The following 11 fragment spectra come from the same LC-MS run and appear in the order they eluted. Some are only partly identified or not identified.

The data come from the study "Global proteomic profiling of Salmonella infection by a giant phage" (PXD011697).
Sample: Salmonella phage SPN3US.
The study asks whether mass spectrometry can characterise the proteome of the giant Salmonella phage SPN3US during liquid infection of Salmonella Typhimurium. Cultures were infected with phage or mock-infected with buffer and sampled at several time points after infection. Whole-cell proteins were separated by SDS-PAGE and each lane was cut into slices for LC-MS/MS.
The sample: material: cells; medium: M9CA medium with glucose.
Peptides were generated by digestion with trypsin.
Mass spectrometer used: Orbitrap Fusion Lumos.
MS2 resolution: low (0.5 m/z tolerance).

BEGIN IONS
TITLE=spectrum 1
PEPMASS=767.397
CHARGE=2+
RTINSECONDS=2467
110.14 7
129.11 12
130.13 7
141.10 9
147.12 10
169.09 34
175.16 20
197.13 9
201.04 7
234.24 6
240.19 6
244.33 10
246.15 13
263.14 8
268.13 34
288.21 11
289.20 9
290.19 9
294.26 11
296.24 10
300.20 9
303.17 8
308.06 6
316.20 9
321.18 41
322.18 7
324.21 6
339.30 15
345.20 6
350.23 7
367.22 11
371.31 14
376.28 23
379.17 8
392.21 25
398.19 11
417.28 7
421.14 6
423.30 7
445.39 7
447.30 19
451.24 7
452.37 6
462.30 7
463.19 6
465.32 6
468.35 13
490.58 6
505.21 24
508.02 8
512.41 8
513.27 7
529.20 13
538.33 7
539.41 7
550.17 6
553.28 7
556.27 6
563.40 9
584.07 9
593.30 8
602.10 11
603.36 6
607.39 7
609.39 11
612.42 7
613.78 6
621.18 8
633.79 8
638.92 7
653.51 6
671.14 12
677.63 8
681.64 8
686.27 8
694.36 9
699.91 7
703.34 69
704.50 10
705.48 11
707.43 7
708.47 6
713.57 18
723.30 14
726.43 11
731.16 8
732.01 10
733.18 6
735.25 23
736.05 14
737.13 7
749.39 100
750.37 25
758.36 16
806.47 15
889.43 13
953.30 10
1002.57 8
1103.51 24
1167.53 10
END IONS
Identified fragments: 110.14: imm. H, 129.11: y1-H2O, 141.10: a2, 147.12: y1, 169.09: b2, 240.19: a3, 268.13: b3, 339.30: a4, 367.22: b4, 398.19: y3, 468.35: b5, 513.27: y4, 563.40: b6-H2O, 612.42: y5, 633.79: y11++, 694.36: b13++, 732.01: y13++, 749.39: y6, 750.37: y6 isotope, 758.36: prec-H2O++, 806.47: y7, 953.30: y8, 1167.53: y10
Best candidate: APVVTIM[Oxidation]GHVDH[Carbamidomethyl]GK
Certainty: more likely than not

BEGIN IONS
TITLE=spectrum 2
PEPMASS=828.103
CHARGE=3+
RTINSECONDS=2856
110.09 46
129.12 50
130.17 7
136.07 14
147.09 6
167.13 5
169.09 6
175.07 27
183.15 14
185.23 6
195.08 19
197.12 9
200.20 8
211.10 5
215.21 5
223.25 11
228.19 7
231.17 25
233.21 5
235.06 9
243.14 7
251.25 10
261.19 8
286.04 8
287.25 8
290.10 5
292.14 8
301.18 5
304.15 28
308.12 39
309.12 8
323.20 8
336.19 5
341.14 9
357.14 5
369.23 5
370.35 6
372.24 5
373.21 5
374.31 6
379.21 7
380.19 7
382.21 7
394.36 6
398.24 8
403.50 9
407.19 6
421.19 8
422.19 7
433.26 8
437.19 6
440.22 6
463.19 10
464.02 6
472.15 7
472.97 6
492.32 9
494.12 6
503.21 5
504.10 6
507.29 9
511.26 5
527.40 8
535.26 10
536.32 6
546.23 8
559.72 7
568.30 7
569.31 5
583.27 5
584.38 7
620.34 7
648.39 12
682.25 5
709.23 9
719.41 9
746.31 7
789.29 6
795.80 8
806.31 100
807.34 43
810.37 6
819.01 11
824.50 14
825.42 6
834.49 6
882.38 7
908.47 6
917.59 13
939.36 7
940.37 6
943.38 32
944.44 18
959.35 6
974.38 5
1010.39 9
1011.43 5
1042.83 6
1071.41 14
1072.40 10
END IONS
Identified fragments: 110.09: imm. H, 136.07: imm. Y, 175.07: y1, 211.10: b2-NH3, 228.19: b2, 286.04: y2-H2O, 304.15: y2, 323.20: b3-H2O, 341.14: b3, 398.24: b4, 433.26: y3, 503.21: b10++, 507.29: a5, 535.26: b5, 546.23: y4, 559.72: b11++, 648.39: b6, 682.25: y10++, 709.23: y5, 719.41: b7, 789.29: y6-NH3, 795.80: y12++, 806.31: y6, 807.34: y6 isotope, 824.50: y13++, 834.49: b8, 917.59: y15++, 943.38: y7, 944.44: y7 isotope, 1071.41: y8 or y18++
Best candidate: KVIGHLAN[Deamidated]GNLEYKHPYLEER as its M+1 isotope
Certainty: highly likely

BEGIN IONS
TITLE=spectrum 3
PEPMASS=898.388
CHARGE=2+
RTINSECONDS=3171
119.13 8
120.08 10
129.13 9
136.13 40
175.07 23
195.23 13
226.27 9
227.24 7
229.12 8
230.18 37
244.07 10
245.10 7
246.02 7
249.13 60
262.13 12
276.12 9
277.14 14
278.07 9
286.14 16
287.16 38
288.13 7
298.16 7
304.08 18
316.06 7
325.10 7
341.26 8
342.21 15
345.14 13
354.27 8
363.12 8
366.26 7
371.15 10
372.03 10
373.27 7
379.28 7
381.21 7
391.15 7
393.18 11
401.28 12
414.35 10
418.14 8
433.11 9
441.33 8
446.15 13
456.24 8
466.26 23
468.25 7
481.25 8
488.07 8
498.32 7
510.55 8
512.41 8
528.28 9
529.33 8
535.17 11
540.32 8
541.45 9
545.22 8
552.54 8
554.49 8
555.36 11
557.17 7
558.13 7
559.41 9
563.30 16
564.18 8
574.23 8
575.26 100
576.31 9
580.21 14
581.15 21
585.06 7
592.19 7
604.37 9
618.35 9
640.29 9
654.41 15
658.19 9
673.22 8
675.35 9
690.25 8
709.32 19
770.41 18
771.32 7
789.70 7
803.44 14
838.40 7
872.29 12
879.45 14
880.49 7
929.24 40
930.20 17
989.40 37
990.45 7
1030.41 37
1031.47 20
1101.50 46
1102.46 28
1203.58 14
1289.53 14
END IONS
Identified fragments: 120.08: imm. F, 136.13: imm. Y, 175.07: y1, 249.13: a2, 262.13: y2, 277.14: b2, 363.12: a3, 456.24: y8-H2O++, 466.26: y4, 488.07: b4-H2O, 535.17: a5, 545.22: b5-H2O, 563.30: b5, 564.18: b5 isotope, 580.21: y5, 709.32: y6, 838.40: a8, 872.29: y7, 929.24: y8, 930.20: y8 isotope, 1030.41: y9, 1031.47: y9 isotope, 1101.50: y10, 1102.46: y10 isotope, 1289.53: y12
Best candidate: LYNDGMATGYENGFSR as its M+1 isotope
Certainty: more likely than not
Runners-up: LYN[Deamidated]DGMATGYENGFSR (less likely)
The 1 Da shift has two readings: isotope or deamidation.

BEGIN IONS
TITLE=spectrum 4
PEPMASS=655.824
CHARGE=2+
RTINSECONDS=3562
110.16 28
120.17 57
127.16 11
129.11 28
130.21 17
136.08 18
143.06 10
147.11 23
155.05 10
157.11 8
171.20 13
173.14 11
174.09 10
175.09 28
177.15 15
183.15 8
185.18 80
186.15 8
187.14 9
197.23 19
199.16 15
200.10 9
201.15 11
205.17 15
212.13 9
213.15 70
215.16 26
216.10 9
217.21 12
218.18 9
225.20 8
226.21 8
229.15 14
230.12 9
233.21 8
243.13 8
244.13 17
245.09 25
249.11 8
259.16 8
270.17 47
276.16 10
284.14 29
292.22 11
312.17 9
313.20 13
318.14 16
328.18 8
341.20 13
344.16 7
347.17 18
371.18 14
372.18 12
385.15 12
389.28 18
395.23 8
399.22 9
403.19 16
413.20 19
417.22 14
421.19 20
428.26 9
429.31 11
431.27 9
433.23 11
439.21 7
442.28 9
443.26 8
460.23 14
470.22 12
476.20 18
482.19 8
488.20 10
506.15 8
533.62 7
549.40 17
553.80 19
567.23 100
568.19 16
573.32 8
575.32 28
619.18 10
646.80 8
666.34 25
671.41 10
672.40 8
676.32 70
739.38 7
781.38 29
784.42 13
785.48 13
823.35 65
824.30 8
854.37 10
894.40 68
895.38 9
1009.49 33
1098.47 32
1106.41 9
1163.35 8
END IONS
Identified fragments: 157.11: y1-H2O, 175.09: y1, 177.15: a2, 187.14: b2-H2O, 205.17: b2, 259.16: y2-NH3, 276.16: y2, 284.14: b3-H2O, 347.17: y3, 399.22: b4-H2O, 417.22: b4, 460.23: a5, 470.22: b5-H2O, 476.20: y4, 488.20: b5, 553.80: y10++, 573.32: y11-H2O++, 575.32: y5, 646.80: prec-H2O++, 676.32: y6, 823.35: y7, 824.30: y7 isotope, 894.40: y8, 895.38: y8 isotope, 1009.49: y9, 1106.41: y10
Best candidate: FGPDAFTVQ[Deamidated]ATR
Certainty: almost certain

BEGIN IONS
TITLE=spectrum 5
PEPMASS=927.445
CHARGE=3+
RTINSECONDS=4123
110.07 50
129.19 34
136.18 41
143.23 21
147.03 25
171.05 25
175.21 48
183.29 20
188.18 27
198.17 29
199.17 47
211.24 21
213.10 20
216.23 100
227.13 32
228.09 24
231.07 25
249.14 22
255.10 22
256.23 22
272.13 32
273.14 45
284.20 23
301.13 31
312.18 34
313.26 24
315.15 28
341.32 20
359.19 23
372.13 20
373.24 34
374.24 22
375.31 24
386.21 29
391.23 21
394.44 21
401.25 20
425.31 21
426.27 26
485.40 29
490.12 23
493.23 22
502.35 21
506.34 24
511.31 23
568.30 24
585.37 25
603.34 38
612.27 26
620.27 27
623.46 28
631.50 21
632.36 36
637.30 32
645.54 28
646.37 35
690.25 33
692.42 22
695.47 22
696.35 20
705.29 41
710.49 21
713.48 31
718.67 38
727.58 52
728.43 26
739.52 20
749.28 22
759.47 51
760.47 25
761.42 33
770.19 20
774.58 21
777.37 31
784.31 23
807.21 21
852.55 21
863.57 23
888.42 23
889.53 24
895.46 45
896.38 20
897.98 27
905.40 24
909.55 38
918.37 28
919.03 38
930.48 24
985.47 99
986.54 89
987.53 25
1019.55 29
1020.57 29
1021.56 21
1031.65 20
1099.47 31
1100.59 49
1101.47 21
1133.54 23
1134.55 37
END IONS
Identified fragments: 110.07: imm. H, 136.18: imm. Y, 175.21: y1, 188.18: a2, 198.17: b2-H2O, 216.23: b2, 255.10: b3-H2O, 273.14: b3, 386.21: b4, 585.37: y5-H2O or b6-NH3, 603.34: y5, 646.37: b12++, 759.47: y7, 760.47: y7 isotope, 784.31: b14++, 888.42: y8, 897.98: b16++, 985.47: y9, 1099.47: y10
Best candidate: NTGLTN[Deamidated]DAHNDHYLINPEGVLSNNR as its M+1 isotope
Certainty: about even
Runners-up: NTGLTNDAHN[Deamidated]DHYLINPEGVLSNNR as its M+1 isotope (less likely); NTGLTNDAHNDHYLIN[Deamidated]PEGVLSNNR as its M+1 isotope (less likely)

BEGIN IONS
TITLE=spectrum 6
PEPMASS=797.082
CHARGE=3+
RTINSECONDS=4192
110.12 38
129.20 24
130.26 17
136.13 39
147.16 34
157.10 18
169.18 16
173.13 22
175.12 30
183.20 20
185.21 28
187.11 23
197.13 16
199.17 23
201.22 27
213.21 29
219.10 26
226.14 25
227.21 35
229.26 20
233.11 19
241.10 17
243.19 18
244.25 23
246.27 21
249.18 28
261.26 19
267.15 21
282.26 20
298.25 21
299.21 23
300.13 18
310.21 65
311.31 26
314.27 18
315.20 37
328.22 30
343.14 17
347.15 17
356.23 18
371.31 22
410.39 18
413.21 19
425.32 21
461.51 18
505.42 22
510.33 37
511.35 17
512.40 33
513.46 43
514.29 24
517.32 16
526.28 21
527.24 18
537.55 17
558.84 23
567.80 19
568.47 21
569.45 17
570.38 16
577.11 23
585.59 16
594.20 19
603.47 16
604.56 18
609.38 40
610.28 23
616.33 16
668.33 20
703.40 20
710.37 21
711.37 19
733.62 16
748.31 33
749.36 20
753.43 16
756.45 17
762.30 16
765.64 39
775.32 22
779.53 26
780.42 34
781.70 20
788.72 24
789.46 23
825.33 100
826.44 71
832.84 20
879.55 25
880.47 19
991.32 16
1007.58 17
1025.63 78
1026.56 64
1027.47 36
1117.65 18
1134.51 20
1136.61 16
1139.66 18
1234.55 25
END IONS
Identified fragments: 110.12: imm. H, 129.20: y1-H2O, 147.16: y1, 229.26: y2-NH3, 246.27: y2, 249.18: b2-H2O, 267.15: b2, 510.33: b5, 511.35: b5 isotope, 512.40: y4, 513.46: y9++, 526.28: b10++, 577.11: b11++, 609.38: b6, 710.37: b7, 825.33: b8, 1007.58: y9-H2O, 1025.63: y9, 1026.56: y9 isotope
Best candidate: HESGVVTDPQ[Deamidated]TVLPTTTLHEVK
Certainty: about even

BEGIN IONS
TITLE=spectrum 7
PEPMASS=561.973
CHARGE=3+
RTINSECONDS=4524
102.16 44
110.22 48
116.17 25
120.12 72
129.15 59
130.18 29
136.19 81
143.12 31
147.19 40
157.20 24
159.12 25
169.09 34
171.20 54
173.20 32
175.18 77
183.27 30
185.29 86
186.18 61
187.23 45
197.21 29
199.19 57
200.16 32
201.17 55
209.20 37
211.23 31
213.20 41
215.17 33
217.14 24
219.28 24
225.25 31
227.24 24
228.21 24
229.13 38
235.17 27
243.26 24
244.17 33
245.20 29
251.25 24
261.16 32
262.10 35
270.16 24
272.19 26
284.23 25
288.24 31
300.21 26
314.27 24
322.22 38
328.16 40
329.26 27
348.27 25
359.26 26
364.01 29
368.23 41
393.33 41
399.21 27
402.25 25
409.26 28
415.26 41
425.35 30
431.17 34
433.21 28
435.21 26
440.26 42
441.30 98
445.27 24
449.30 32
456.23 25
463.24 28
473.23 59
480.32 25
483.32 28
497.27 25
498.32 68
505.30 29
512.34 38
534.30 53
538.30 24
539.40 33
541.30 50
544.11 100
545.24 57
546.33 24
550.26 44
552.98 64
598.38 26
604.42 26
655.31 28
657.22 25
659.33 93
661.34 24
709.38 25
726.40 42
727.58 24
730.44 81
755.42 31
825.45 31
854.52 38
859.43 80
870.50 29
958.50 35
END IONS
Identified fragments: 175.18: y1, 213.20: b2, 270.16: b3, 288.24: y2, 359.26: y3, 456.23: y4-NH3, 473.23: y4, 512.34: b5, 655.31: b6, 659.33: y6, 709.38: b7-NH3, 726.40: b7, 727.58: b7 isotope, 730.44: y7, 755.42: b15++, 825.45: b8, 859.43: y8, 958.50: y9
Best candidate: VIGQNE[Methyl]AVEAVSNAIR
Certainty: highly likely

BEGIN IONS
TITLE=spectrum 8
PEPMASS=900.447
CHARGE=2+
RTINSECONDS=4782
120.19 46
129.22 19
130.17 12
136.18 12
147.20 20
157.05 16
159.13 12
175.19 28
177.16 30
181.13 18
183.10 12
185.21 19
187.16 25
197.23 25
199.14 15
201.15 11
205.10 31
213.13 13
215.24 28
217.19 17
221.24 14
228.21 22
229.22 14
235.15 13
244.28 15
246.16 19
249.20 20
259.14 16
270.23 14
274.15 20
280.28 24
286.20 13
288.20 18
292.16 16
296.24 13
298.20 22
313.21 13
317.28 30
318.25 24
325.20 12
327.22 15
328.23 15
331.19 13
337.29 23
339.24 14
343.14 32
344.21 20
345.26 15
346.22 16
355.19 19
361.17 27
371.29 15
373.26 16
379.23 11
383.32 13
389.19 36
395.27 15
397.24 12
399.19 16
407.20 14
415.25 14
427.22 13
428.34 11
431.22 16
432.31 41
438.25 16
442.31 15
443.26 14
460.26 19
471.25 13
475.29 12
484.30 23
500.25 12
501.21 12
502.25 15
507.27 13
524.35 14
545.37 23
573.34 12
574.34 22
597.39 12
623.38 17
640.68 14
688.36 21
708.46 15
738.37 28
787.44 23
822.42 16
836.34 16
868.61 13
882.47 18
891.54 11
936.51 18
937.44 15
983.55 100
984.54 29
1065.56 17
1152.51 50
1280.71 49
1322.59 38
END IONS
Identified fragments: 120.19: imm. F, 136.18: imm. Y, 147.20: y1, 177.16: a2, 187.16: b2-H2O, 205.10: b2, 274.15: b3-H2O, 292.16: b3, 317.28: y3, 361.17: b4-H2O, 379.23: b4, 415.25: y4-NH3, 432.31: y4, 460.26: b5-H2O, 507.27: a6, 545.37: y5, 708.46: y6, 822.42: y7, 891.54: prec-H2O++, 937.44: y8, 1065.56: y9, 1152.51: y10, 1322.59: y12
Best candidate: GFSSVGLSQN[Deamidated]NYLDGLK
Certainty: about even
Runners-up: GFSSVGLSQ[Deamidated]NNYLDGLK (about even); GFSSVGLSQNN[Deamidated]YLDGLK (less likely)
These differ only in where the modification sits.

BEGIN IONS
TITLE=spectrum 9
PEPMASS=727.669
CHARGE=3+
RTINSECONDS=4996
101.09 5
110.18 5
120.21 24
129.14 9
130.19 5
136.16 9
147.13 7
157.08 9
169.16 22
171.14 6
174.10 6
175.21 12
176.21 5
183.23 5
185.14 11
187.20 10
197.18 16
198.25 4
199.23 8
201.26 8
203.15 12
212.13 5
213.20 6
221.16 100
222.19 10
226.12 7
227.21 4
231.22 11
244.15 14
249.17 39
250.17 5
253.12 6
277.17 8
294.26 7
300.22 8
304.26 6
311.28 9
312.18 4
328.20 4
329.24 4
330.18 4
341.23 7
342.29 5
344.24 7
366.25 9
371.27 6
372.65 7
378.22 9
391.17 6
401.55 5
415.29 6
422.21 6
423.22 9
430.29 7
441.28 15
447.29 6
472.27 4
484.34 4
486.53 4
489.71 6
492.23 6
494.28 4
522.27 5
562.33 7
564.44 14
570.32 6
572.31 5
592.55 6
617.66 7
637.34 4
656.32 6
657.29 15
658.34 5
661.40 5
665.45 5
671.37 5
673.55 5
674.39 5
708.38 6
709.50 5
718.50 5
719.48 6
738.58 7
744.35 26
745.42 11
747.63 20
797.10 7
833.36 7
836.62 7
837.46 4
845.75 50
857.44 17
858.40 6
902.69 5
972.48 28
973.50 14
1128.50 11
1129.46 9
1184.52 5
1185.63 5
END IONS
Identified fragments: 110.18: imm. H, 120.21: imm. F, 157.08: y1-H2O, 175.21: y1, 221.16: a2, 231.22: b2-H2O, 249.17: b2, 304.26: y2, 378.22: b3, 423.22: y3-H2O, 441.28: y3, 492.23: b4, 570.32: y4, 572.31: b5-NH3, 657.29: y5, 658.34: y5 isotope, 671.37: b6-NH3, 744.35: y6, 745.42: y6 isotope, 747.63: y12++, 797.10: y13++, 845.75: y14++, 857.44: y7, 858.40: y7 isotope, 972.48: y8, 973.50: y8 isotope, 1128.50: y10, 1129.46: y10 isotope
Best candidate: TFENPVFW[Dioxidation]GVDLSSEHER
Certainty: highly likely

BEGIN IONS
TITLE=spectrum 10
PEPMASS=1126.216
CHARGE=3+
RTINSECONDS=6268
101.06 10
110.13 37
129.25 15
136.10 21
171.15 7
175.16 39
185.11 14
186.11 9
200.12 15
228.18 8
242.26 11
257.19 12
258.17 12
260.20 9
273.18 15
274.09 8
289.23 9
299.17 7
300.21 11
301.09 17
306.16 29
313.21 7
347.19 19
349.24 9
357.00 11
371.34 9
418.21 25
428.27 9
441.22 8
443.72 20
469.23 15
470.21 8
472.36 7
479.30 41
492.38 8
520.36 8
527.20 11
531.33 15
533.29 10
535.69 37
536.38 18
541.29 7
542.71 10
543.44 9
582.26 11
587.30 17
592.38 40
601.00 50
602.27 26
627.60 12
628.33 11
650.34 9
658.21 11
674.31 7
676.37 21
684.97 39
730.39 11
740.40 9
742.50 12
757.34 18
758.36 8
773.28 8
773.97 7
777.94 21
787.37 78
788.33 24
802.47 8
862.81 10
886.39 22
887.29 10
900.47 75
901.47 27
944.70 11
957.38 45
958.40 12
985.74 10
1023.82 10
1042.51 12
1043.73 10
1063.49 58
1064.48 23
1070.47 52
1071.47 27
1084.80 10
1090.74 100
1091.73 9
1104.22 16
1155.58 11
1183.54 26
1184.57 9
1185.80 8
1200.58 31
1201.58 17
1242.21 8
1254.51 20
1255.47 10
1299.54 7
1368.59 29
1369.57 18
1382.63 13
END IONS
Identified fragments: 110.13: imm. H, 136.10: imm. Y, 175.16: y1, 301.09: b5++, 347.19: y3, 418.21: y4, 472.36: b4, 531.33: y5, 542.71: b10++, 601.00: y11++, 602.27: y6, 650.34: y12++, 730.39: y7, 787.37: y8, 788.33: y8 isotope, 900.47: y9, 1063.49: y10, 1064.48: y10 isotope, 1183.54: y11-NH3, 1184.57: y11-NH3 isotope, 1200.58: y11, 1201.58: y11 isotope, 1299.54: y12
Best candidate: AEDREAVEALLAQ[Deamidated]YGLADC[Carbamidomethyl]VHYLGQALAGDR as its M+1 isotope
Certainty: about even
Runners-up: AEDREAVEALLAQYGLADC[Carbamidomethyl]VHYLGQ[Deamidated]ALAGDR as its M+1 isotope (less likely); AEDREAVEALLAQYGLADC[Carbamidomethyl]VHYLGQALAGDR as its M+2 isotope (less likely)
The 1 Da shift has two readings: isotope or deamidation.

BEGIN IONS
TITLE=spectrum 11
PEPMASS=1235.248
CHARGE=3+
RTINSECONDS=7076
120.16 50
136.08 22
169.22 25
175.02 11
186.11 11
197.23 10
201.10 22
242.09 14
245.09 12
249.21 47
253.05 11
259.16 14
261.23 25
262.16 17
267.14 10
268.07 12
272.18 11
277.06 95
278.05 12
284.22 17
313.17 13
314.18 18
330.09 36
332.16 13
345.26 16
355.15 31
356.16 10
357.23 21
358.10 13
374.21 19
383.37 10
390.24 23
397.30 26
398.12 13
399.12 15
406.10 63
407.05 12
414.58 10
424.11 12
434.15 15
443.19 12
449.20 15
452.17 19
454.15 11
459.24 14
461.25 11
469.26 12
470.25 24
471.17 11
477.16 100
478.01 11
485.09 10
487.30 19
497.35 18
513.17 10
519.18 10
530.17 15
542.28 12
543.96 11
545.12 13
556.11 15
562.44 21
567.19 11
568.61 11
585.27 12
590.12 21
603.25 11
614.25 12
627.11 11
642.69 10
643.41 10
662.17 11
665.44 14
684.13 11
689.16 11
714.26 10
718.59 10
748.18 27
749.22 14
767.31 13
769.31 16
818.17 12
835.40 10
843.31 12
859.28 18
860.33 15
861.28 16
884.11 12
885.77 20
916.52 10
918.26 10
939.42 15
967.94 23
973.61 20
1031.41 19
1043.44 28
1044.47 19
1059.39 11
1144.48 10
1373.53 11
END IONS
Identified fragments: 120.16: imm. F, 136.08: imm. Y, 175.02: y1, 245.09: y2-NH3, 249.21: a2, 277.06: b2, 399.12: y3, 406.10: b3, 407.05: b3 isotope, 449.20: a4, 477.16: b4, 478.01: b4 isotope, 513.17: y4-NH3, 530.17: y4, 643.41: y5, 859.28: y7, 1031.41: a10, 1043.44: y9, 1044.47: y9 isotope, 1059.39: b10, 1373.53: y12
Best candidate: FEEAIPAADDYDLYGVYPAIDAC[Carbamidomethyl]VALSELMHSR as its M+2 isotope
Certainty: highly likely